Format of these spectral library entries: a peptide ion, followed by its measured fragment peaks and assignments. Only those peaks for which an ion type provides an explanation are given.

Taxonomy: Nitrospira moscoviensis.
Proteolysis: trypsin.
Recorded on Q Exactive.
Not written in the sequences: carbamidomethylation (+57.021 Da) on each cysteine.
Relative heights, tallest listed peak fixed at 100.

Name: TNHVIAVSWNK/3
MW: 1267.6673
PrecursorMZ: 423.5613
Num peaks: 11
110.071 40 Imm-H
129.102 100 y1-H2O
130.085 12 y1-NH3
147.112 34 y1
244.128 27 y2-NH3
261.155 38 y2
353.154 43 b3
447.233 20 y3
452.224 23 b4
534.262 38 y4
548.277 24 b5-NH3
Assignment confidence: very strong, 99%

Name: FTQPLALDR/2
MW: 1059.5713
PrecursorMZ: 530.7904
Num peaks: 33
74.060 5 Imm-T
84.045 30 Imm-Q-NH3
86.097 32 Imm-L/I
101.071 78 Imm-Q
112.087 3 Imm-R-NH3
120.080 75 Imm-F
158.092 4 y1-NH3
175.118 42 y1
183.148 6 PL-CO internal
185.128 3 LA internal
211.143 6 PL internal
212.102 4 TQ-H2O internal
221.127 22 a2
230.112 6 TQ internal
231.112 31 b2-H2O
249.122 7 b2
273.118 4 y2-NH3
282.179 7 PLA internal
290.144 6 y2
294.179 5 y5++
342.704 8 y6++
359.169 7 b3-H2O
395.265 3 PLAL internal
397.727 28 y7-H2O++
403.228 10 y3
474.263 18 y4
510.293 2 PLALD internal
587.348 11 y5
667.375 5 y6-NH3
684.400 100 y6
794.443 3 y7-H2O
795.437 8 y7-NH3
812.459 8 y7
Assignment confidence: very strong, 99%